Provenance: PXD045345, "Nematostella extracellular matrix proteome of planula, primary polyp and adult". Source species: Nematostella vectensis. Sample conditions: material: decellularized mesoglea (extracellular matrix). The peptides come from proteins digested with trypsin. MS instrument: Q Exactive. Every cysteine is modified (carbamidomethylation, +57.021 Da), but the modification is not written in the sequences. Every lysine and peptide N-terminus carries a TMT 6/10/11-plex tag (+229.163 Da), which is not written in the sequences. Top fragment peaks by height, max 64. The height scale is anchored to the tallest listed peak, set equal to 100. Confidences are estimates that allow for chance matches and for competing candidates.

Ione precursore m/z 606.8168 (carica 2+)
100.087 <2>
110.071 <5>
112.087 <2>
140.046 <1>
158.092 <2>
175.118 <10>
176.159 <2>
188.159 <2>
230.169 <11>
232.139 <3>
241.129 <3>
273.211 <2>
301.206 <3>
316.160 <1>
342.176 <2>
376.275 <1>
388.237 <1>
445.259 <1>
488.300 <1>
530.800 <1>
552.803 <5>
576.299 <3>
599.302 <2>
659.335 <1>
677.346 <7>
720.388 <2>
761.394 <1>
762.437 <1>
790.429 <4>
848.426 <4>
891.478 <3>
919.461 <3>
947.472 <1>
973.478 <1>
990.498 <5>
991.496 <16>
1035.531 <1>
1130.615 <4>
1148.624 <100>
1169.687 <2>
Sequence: ASGMTLTM[+15.9949]R
Reliability: high
Mods: oxidation on M8
Elemental formula: C46[13C]4H90N13[15N]O16S2
Monoisotopic mass: 1211.6205 Da
Matched intensity: 26%
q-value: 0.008
Protein match: Tudor domain-containing protein (NEMVEDRAFT_v1g248415, A7T0X8)
Residues whose order the peaks leave open: none
Annotated peaks:
Imm-R-NH3 112.09
y1-NH3 158.09
y1 175.12
whole tag 230.17
a1 273.21
b1 301.21
b2 388.24
b3 445.26
b4 576.30
b5-H2O 659.34
b5 677.35
y7-CH4SO 761.39
a6 762.44
b6 790.43
y8-CH4SO 848.43
b7 891.48